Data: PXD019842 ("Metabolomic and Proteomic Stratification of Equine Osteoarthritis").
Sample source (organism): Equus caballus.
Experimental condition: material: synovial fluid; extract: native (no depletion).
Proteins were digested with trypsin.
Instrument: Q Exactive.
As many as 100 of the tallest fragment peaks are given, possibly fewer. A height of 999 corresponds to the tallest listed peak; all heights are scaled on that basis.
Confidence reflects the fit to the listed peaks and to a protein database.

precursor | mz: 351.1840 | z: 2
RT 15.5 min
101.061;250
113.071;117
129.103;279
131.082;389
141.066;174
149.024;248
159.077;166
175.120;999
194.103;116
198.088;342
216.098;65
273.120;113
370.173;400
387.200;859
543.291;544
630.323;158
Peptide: ASGVPDR [0.99]
Molecular formula: C28H48N10O11
Precursor mass error: +4.3 ppm
Cleavages seen: 5 of 6
Fragment matches: 131.08 is a_2, 141.07 is b_2-18, 159.08 is b_2, 175.12 is y_1, 198.09 is b_3-18, 216.10 is b_3, 273.12 is y_2-17, 370.17 is y_3-17, 387.20 is y_3, 543.29 is y_5, 630.32 is y_6